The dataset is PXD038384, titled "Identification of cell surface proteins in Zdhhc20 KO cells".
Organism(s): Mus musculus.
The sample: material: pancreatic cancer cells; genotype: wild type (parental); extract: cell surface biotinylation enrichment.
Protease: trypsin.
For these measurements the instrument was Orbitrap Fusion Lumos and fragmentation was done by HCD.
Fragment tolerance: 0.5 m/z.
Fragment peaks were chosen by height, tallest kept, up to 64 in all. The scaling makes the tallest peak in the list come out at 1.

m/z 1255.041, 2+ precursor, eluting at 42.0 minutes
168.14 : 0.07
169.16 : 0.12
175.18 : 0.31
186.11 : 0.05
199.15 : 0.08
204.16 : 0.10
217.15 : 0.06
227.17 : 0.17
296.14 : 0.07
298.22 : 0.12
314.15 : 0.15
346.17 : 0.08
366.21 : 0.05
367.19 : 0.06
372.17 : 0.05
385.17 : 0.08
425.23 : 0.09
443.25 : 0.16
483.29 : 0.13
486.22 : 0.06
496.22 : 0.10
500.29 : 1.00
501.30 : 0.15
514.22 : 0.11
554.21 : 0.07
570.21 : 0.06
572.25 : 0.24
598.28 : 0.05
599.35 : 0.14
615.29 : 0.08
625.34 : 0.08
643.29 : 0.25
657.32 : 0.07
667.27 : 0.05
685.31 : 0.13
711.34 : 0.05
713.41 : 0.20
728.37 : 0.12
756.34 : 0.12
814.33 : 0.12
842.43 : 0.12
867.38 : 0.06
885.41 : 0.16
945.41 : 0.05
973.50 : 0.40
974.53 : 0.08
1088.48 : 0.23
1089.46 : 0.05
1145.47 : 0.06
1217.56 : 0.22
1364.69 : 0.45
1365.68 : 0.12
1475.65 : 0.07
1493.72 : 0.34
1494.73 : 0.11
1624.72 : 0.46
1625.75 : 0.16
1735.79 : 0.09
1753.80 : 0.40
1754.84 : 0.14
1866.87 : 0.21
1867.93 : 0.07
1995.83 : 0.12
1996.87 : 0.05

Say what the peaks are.
- 169.16: b2
- 175.18: y1
- 298.22: b3
- 367.19: b4-18
- 385.17: b4
- 483.29: y4-17
- 486.22: a5
- 496.22: b5-18
- 500.29: y4
- 501.30: y4 M+1
- 514.22: b5
- 599.35: y5
- 615.29: a6
- 625.34: b6-18
- 643.29: b6
- 713.41: y6
- 728.37: a7
- 756.34: b7
- 842.43: y7
- 867.38: b8-18
- 885.41: b8
- 973.50: y8
- 974.53: y8 M+1
- 1088.48: y9
- 1089.46: y9 M+1
- 1145.47: b10
- 1217.56: y10
- 1364.69: y11
- 1365.68: y11 M+1
- 1475.65: y12-18
- 1493.72: y12
- 1494.73: y12 M+1
- 1624.72: y13
- 1625.75: y13 M+1
- 1735.79: y14-18
- 1753.80: y14
- 1754.84: y14 M+1
- 1866.87: y15
- 1867.93: y15 M+1
- 1995.83: y16
- 1996.87: y16 M+1

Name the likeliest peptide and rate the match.
APESEELEMEFEDMENVPLDR
Probability: 99%
Alternatives: n/a

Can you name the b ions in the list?
b2, b3, b4, b5, b6, b7, b8 and b10.

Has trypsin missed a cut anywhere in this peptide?
No missed cleavages.

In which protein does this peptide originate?
Insulin receptor (Insr, P15208), residues 1301 to 1321.

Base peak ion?
That's y4 at m/z 500.29, in other words the last 4 residues (PLDR), charge 1+.